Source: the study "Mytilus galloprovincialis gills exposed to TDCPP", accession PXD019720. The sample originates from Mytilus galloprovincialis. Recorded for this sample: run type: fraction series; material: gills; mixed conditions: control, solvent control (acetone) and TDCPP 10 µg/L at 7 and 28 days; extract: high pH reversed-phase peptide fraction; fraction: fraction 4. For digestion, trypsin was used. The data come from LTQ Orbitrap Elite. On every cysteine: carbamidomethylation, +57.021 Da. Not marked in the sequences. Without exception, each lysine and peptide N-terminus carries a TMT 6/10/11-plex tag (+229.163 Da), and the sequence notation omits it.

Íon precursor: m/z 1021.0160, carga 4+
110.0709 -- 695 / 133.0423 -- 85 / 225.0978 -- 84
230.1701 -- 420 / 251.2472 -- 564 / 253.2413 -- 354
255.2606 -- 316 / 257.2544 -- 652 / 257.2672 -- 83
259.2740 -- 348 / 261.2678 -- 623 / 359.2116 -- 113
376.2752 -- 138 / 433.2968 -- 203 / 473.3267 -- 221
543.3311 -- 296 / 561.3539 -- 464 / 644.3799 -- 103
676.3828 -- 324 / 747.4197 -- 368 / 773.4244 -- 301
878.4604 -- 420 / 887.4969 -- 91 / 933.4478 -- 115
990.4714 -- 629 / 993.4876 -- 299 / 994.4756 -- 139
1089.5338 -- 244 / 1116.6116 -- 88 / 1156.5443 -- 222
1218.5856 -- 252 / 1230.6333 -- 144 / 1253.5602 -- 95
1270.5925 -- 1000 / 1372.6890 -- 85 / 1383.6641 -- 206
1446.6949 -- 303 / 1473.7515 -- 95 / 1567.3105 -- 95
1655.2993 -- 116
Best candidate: ELATECGVELDEEKTAVIDHLNYDMADQGK (confidence 99%)
Mods: only the fixed ones | Elemental formula: C166[13C]12H285N40[15N]3O61S2 | Monoisotopic mass: 4080.0276 Da | Error: +1.8 ppm | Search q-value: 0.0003 | Precursor neutral mass: 4080.035 Da
Assignments: 110.0709 immonium H; 133.0423 immonium C(cam); 230.1701 whole tag; 359.2116 b1; 376.2752 y1; 433.2968 y2; 543.3311 b3; 561.3539 y3; 644.3799 b4; 676.3828 y4; 747.4197 y5; 773.4244 b5; 878.4604 y6; 933.4478 b6; 990.4714 b7; 993.4876 y7; 1089.5338 b8; 1156.5443 y8; 1218.5856 b9; 1253.5602 y9-NH3; 1270.5925 y9; 1383.6641 y10; 1446.6949 b11